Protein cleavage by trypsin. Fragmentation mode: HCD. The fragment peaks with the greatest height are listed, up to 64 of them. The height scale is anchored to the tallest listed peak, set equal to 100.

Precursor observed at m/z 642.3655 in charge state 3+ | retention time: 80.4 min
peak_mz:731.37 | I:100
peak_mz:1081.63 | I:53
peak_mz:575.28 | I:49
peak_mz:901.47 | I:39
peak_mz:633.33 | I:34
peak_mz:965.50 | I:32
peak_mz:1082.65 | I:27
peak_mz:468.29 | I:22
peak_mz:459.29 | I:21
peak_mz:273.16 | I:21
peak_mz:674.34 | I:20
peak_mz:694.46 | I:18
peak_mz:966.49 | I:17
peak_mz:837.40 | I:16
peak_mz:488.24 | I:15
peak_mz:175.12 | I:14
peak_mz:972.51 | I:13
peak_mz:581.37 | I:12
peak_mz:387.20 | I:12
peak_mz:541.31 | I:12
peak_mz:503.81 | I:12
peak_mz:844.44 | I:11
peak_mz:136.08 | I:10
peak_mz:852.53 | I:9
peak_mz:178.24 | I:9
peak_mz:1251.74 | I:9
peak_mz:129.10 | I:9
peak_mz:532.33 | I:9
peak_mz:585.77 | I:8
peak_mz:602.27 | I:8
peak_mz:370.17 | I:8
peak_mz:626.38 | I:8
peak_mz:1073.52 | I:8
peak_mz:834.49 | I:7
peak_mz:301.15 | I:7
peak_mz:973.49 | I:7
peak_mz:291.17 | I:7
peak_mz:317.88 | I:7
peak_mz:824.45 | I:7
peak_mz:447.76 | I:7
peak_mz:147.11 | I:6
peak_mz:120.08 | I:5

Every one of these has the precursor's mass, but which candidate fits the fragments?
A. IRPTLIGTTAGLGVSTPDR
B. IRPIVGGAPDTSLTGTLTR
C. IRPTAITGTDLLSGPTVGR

Answer A: IRPTLIGTTAGLGVSTPDR.

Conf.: 0.99
Explained peaks: 731.37 y7 | 1081.63 b11 | 575.28 y5 | 901.47 y9 | 468.29 b4 | 674.34 y6 | 694.46 b6 | 488.24 y4 | 175.12 y1 | 972.51 y10 | 581.37 b5 | 387.20 y3 | 541.31 b11^2+ | 503.81 b10-18^2+ | 844.44 y8 | 852.53 b8 | 1251.74 b13 | 532.33 b11-18^2+ | 370.17 y3-17 | 626.38 b13^2+